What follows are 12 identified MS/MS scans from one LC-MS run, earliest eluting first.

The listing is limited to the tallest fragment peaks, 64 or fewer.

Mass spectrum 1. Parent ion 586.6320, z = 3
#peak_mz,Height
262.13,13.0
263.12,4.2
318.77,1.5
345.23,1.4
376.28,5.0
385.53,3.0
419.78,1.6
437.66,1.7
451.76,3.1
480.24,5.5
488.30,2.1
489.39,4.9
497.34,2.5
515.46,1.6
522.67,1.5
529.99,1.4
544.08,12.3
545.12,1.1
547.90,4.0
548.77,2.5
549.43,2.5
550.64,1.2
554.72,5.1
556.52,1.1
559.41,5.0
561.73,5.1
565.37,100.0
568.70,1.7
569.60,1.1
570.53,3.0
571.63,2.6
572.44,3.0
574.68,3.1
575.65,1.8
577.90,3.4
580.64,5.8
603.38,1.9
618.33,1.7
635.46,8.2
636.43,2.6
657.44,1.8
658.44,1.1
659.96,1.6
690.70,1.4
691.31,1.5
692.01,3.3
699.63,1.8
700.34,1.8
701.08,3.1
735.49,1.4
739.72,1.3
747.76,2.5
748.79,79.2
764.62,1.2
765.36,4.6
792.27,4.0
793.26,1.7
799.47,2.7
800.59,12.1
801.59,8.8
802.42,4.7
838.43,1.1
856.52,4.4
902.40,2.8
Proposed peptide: (+229.16)-DC(+57.02)IM(+15.99)HGYM(+15.99)LK(+229.16)
Assignment confidence: highly likely
Marked peaks:
y1: 376.28
y2: 489.39
y4: 799.47
y5: 856.52
y6++: 497.34
b4: 765.36
b5: 902.40
b5++: 451.76
b6++: 480.24
b8++: 635.46
b9++: 692.01

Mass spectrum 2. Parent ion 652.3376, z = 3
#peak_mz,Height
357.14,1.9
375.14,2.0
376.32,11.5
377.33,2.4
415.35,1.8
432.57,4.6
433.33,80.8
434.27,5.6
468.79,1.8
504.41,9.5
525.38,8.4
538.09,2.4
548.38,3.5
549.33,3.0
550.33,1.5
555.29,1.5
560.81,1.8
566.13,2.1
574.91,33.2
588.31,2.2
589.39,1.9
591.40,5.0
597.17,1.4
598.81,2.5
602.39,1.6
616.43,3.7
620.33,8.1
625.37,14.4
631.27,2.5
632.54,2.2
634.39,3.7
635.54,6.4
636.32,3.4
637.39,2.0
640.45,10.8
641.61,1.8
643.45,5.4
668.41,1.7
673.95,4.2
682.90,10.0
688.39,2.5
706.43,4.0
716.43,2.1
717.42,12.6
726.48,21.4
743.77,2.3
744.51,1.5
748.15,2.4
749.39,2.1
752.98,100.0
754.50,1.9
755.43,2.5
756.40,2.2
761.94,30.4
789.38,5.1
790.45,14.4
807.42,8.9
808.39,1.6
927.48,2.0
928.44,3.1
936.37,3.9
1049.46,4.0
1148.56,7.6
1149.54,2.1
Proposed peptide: (+229.16)-QM(+15.99)ENGMLVTDSAGK(+229.16)
Assignment confidence: highly likely
Other candidates: (+229.16)-QMENGM(+15.99)LVTDSAGK(+229.16) (less likely)
Marked peaks under the best match:
y1: 376.32
y2: 433.33
y3: 504.41
y4: 591.40
y5: 706.43
y6: 807.42
b3: 634.39
b6: 936.37
b7: 1049.46
b7++: 525.38
b8: 1148.56
b8++: 574.91
b9++: 625.37
b10++: 682.90
b12++: 761.94
y5-H2O: 688.39
y6-H2O: 789.38
b12-H2O++: 752.98
y1 isotope: 377.33
y2 isotope: 434.27
y6 isotope: 808.39
b8 isotope: 1149.54

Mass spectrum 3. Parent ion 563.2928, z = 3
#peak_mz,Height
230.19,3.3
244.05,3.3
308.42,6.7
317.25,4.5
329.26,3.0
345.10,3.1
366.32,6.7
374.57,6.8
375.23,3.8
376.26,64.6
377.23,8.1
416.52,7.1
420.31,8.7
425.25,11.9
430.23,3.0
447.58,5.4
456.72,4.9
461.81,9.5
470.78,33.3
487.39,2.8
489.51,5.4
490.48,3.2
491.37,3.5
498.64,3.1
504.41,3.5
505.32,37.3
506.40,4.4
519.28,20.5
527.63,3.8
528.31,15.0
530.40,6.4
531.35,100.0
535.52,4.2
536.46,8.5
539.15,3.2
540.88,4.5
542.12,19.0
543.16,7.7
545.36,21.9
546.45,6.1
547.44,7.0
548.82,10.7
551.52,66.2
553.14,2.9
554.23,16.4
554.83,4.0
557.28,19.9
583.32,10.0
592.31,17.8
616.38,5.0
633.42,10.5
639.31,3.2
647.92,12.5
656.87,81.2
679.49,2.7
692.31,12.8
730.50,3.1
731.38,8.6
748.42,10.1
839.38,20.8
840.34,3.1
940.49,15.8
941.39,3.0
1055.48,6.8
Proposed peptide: (+229.16)-VTDM(+15.99)FTDQEK(+229.16)
Assignment confidence: almost certain
Marked peaks:
y1: 376.26
y2: 505.32
y3: 633.42
y3++: 317.25
y4: 748.42
y5++: 425.25
b1: 329.26
b2: 430.23
b3: 545.36
b4: 692.31
b5: 839.38
b5++: 420.31
b6: 940.49
b6++: 470.78
b7: 1055.48
b7++: 528.31
b8++: 592.31
b9++: 656.87
y2-H2O: 487.39
y3-NH3: 616.38
y4-H2O: 730.50
y4-NH3: 731.38
b6-H2O++: 461.81
b7-H2O++: 519.28
b8-H2O++: 583.32
b9-H2O++: 647.92
precursor-H2O+++: 557.28
y1 isotope: 377.23
y2 isotope: 506.40
b3 isotope: 546.45
b5 isotope: 840.34
b6 isotope: 941.39

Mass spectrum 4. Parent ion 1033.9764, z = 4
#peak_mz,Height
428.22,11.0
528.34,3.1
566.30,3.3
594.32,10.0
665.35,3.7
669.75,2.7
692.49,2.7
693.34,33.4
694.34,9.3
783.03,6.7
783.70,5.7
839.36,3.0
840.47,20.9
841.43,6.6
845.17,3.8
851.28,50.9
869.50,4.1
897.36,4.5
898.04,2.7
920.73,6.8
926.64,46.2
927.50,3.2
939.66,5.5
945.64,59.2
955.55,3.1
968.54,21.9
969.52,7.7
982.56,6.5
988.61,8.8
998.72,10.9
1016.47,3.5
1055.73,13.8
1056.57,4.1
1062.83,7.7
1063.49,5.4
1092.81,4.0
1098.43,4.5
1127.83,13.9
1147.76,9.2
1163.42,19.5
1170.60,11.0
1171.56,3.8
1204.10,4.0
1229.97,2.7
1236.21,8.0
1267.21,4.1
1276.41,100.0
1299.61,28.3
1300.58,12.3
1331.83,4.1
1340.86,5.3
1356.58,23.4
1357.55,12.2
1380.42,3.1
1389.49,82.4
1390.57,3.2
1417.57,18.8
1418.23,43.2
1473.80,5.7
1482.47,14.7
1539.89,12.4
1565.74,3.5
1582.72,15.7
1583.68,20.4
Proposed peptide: (+229.16)-GGSYVFQSDEGPEPEAEESDLDSGSVHSASGRPDGPVR
Assignment confidence: highly likely
Marked peaks:
y4: 428.22
y20++: 998.72
y21++: 1063.49
y22++: 1127.83
y23++: 1163.42
y25++: 1276.41
y25+++: 851.28
y26++: 1340.86
y27++: 1389.49
y27+++: 926.64
y28++: 1417.57
y28+++: 945.64
y29++: 1482.47
y29+++: 988.61
y30++: 1539.89
y31++: 1583.68
y33+++: 1147.76
b4: 594.32
b5: 693.34
b6: 840.47
b7: 968.54
b9: 1170.60
b10: 1299.61
b13: 1582.72
y25-H2O++: 1267.21
a4: 566.30
b8 or y31+++: 1055.73
b11 or b24++: 1356.58
b5 isotope: 694.34
b6 isotope: 841.43
b7 isotope: 969.52
b9 isotope: 1171.56
b10 isotope: 1300.58

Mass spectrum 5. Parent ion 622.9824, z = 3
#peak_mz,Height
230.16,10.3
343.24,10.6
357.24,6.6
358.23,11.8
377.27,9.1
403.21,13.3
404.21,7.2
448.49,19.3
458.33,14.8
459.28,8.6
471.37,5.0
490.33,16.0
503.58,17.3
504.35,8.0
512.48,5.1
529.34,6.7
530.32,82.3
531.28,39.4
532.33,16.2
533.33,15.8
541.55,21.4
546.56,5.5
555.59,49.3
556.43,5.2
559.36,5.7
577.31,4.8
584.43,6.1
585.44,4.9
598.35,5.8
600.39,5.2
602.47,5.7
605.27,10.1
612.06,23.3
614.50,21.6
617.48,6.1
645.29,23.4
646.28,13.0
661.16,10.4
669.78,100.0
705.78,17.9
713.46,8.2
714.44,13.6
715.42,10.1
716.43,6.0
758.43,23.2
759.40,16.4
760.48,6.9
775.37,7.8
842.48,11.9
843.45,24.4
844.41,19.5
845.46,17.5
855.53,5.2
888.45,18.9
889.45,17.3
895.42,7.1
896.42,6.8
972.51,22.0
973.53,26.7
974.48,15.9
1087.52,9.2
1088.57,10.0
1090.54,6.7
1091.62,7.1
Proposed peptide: (+229.16)-LDAWEQHLDPNSGR
Assignment confidence: almost certain
Marked peaks:
y5: 530.32
y6: 645.29
y7: 758.43
y8: 895.42
y8++: 448.49
y9++: 512.48
y12++: 705.78
b1: 343.24
b2: 458.33
b3: 529.34
b6: 972.51
b7++: 555.59
b8++: 612.06
b11++: 775.37
b7-H2O: 1091.62
y11++ or b9++: 669.78
y5 isotope: 531.28
y6 isotope: 646.28

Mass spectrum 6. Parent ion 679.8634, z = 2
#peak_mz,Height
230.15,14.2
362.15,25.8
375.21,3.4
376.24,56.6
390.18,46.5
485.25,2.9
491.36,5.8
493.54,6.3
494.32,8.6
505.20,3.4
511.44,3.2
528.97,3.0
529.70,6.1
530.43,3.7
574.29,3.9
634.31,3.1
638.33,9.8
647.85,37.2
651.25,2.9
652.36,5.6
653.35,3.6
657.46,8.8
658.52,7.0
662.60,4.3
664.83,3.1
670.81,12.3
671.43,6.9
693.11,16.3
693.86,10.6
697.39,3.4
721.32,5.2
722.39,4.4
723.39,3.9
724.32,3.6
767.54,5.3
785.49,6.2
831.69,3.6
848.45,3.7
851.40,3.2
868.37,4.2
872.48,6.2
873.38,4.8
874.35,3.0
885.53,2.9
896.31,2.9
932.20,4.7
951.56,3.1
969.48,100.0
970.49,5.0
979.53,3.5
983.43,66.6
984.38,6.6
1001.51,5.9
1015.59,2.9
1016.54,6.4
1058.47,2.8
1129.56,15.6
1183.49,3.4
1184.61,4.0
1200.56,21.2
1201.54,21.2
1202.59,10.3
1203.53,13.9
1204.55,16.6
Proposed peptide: (+229.16)-C(+57.02)PSFFDK(+229.16)
Assignment confidence: almost certain
Marked peaks:
y1: 376.24
y2: 491.36
y3: 638.33
y4: 785.49
y5: 872.48
y6: 969.48
y6++: 485.25
b1: 390.18
b3: 574.29
b4: 721.32
b5: 868.37
b6: 983.43
y6-H2O: 951.56
a1: 362.15
precursor-H2O++: 670.81
y6 isotope: 970.49
b6 isotope: 984.38

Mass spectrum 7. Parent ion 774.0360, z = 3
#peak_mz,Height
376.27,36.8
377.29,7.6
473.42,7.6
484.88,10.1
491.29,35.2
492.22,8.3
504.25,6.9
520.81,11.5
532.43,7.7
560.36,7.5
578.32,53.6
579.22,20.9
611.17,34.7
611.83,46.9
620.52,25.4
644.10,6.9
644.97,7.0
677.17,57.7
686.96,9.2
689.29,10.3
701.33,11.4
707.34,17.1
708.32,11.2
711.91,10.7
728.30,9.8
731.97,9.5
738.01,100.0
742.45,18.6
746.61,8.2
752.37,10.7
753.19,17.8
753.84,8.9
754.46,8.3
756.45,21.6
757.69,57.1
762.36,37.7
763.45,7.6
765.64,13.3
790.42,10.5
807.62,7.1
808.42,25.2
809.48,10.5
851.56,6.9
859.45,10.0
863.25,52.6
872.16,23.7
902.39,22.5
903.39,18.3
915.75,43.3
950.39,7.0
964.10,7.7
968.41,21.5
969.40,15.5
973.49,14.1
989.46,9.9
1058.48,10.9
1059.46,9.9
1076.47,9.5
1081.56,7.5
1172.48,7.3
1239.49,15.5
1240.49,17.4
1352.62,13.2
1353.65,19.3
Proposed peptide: (+229.16)-EEAEDVSSYLC(+57.02)TESDK(+229.16)
Assignment confidence: almost certain
Marked peaks:
y1: 376.27
y2: 491.29
y3: 578.32
y4: 707.34
y5: 808.42
y6: 968.41
y6++: 484.88
y7: 1081.56
b6: 902.39
b7: 989.46
b8: 1076.47
b9: 1239.49
b9++: 620.52
b10: 1352.62
b10++: 677.17
b13++: 872.16
b14++: 915.75
y2-H2O: 473.42
y3-H2O: 560.36
y5-H2O: 790.42
y6-H2O: 950.39
b8-H2O: 1058.48
b9-H2O++: 611.17
b15-H2O++: 964.10
y1 isotope: 377.29
y2 isotope: 492.22
y3 isotope: 579.22
y5 isotope: 809.48
y6 isotope: 969.40

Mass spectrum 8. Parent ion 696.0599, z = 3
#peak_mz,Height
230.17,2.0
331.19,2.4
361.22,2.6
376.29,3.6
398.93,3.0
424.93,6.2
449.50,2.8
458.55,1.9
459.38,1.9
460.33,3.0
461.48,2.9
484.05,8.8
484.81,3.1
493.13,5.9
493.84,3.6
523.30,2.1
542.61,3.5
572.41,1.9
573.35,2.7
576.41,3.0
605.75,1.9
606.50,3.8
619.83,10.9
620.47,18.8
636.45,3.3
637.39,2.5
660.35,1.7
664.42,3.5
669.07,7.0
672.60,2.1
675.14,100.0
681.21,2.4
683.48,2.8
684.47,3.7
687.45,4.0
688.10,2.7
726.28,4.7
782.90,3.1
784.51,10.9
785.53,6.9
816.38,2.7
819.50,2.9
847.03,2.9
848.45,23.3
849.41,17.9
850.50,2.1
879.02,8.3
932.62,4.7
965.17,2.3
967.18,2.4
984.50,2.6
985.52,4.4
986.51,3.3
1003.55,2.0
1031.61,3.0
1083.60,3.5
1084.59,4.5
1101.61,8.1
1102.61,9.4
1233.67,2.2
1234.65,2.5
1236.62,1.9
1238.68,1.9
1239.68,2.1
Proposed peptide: (+229.16)-TPSVSLTSVHPDLM(+15.99)K(+229.16)
Assignment confidence: almost certain
Marked peaks:
y1: 376.29
y2: 523.30
y3: 636.45
y5: 848.45
y6: 985.52
y7: 1084.59
b1: 331.19
b9: 1101.61
b10: 1238.68
b10++: 619.83
b5-H2O: 683.48
b8-H2O: 984.50
b9-H2O: 1083.60
y6 isotope: 986.51

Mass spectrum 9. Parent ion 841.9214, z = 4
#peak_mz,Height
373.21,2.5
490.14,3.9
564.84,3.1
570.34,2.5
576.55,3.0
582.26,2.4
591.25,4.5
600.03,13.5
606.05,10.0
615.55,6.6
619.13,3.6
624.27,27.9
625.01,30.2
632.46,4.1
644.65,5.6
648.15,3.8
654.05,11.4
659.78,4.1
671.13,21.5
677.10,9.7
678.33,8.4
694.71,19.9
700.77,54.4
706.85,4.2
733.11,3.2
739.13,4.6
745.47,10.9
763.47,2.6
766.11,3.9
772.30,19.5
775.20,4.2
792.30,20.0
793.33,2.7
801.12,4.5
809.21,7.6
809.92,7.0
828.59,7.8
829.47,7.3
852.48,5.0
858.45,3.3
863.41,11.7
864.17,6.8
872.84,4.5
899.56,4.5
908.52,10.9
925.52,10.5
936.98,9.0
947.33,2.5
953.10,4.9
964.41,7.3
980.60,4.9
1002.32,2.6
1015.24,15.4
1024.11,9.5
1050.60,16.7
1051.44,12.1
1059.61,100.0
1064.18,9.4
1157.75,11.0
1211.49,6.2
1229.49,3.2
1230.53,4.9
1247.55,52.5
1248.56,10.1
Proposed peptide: (+229.16)-FVGVIPQYHSSVNSAGSSAPVSTANSTEDAR
Assignment confidence: almost certain
Marked peaks:
y4: 490.14
y5: 591.25
y6: 678.33
y7: 792.30
y8: 863.41
y9: 964.41
y10: 1051.44
y12: 1247.55
y12++: 624.27
y13++: 659.78
b4: 632.46
b5: 745.47
b15++: 908.52
b16++: 936.98
b17++: 980.60
b18++: 1024.11
b19++: 1059.61
b21++: 1157.75
y12-NH3: 1230.53
b18-H2O++: 1015.24
b19-H2O++: 1050.60
y7 isotope: 793.33
y12 isotope: 1248.56

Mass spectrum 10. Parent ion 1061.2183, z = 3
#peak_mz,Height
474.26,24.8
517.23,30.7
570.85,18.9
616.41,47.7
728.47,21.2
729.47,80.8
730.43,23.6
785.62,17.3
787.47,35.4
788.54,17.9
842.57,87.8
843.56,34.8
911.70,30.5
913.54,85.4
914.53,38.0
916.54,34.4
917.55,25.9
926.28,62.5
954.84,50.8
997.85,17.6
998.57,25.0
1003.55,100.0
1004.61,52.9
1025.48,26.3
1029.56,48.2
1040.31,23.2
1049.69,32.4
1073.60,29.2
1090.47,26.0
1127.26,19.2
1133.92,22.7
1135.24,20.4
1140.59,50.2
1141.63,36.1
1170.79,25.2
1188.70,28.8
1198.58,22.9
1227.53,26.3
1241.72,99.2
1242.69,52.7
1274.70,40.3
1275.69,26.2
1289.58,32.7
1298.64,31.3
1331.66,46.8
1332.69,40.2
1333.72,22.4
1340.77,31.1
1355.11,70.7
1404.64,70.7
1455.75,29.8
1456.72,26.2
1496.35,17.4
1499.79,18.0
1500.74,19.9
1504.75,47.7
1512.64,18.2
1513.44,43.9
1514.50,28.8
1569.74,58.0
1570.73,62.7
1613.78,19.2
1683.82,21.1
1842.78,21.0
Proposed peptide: (+229.16)-GTEVILAC(+57.02)NSGPALNDVTHSESLIVAER
Assignment confidence: almost certain
Marked peaks:
y4: 474.26
y7: 787.47
y8: 916.54
y9: 1003.55
y10: 1140.59
y10++: 570.85
y12: 1340.77
y13: 1455.75
y13++: 728.47
y14: 1569.74
y14++: 785.62
y17++: 926.28
y18++: 954.84
y19++: 997.85
y21++: 1135.24
y22++: 1170.79
y23++: 1227.53
b3: 517.23
b4: 616.41
b5: 729.47
b6: 842.57
b7: 913.54
b8: 1073.60
b10: 1274.70
b11: 1331.66
b13: 1499.79
b19++: 1090.47
b20++: 1133.92
b21++: 1198.58
b23++: 1298.64
b24++: 1355.11
b25++: 1404.64
b27++: 1504.75
y11 or b22++: 1241.72
b5 isotope: 730.43
y7 isotope: 788.54
b6 isotope: 843.56
b7 isotope: 914.53
y8 isotope: 917.55
y9 isotope: 1004.61
y10 isotope: 1141.63
b10 isotope: 1275.69
b11 isotope: 1332.69
y13 isotope: 1456.72
b13 isotope: 1500.74
y14 isotope: 1570.73

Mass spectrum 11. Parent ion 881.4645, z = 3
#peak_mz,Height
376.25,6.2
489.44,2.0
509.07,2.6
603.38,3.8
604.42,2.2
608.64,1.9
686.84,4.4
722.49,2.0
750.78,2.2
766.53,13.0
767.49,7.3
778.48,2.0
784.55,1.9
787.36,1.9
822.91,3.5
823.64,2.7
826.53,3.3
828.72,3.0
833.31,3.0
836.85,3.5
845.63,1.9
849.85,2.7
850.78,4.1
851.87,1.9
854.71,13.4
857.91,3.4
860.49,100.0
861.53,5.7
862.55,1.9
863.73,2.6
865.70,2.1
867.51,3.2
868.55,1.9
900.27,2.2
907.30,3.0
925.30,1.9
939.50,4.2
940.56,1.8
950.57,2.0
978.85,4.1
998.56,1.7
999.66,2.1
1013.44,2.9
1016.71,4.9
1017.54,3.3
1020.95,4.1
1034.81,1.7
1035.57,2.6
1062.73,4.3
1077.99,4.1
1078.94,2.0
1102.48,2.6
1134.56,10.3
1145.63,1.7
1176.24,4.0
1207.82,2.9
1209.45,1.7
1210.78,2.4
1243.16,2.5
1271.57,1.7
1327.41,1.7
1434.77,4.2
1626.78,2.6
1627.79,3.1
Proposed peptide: (+229.16)-YC(+57.02)SM(+15.99)LIEEGGLQHLYNIK(+229.16)
Assignment confidence: almost certain
Marked peaks:
y1: 376.25
y3: 603.38
y4: 766.53
y6: 1016.71
y6++: 509.07
b4: 787.36
b5: 900.27
b6: 1013.44
b8: 1271.57
b12: 1626.78
b17++: 1134.56
y6-NH3: 999.66
y4 isotope: 767.49
y6 isotope: 1017.54
b12 isotope: 1627.79

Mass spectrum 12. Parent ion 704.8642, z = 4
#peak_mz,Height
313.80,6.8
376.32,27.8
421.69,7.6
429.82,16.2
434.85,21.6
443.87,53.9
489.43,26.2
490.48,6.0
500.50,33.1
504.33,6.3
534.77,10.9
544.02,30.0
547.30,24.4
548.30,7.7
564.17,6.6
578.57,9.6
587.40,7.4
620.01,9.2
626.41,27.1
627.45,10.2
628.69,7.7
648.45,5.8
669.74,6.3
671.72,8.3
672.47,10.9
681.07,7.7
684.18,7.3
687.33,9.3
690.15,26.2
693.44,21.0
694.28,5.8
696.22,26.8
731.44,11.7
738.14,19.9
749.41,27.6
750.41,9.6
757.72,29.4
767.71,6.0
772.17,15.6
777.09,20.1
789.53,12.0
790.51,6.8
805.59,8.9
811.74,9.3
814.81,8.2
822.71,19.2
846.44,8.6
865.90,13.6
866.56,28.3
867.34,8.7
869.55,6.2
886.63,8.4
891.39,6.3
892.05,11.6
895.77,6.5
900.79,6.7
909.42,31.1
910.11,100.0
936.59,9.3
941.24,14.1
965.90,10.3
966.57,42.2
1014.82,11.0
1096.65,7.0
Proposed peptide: (+229.16)-TTDTTHLSSTEAFC(+57.02)VFYHLK(+229.16)
Assignment confidence: almost certain
Marked peaks:
y1: 376.32
y2: 489.43
y3: 626.41
y3++: 313.80
y4: 789.53
y5: 936.59
y10++: 772.17
y11++: 822.71
y12++: 865.90
y13++: 909.42
y14++: 965.90
y17+++: 757.72
b3: 547.30
b4: 648.45
b5: 749.41
b6++: 443.87
b7++: 500.50
b8++: 544.02
b9++: 587.40
b12++: 738.14
b13++: 811.74
b14++: 891.39
b15++: 941.24
b16++: 1014.82
b5-H2O: 731.44
b11-H2O++: 693.44
y2 isotope: 490.48
b3 isotope: 548.30
y3 isotope: 627.45
b5 isotope: 750.41
y4 isotope: 790.51

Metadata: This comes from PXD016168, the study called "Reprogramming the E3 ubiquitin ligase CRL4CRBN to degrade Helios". The sample analysed here came from Homo sapiens. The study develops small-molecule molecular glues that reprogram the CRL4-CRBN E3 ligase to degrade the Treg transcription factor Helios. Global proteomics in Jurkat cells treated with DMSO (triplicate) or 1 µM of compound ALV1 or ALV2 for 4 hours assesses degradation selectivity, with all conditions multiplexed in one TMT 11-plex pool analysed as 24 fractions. Proteins were subjected to digestion with trypsin. The fragmentation method was CID, and the measurements were made on Orbitrap Fusion Lumos. Fragment tolerance: 0.5 m/z.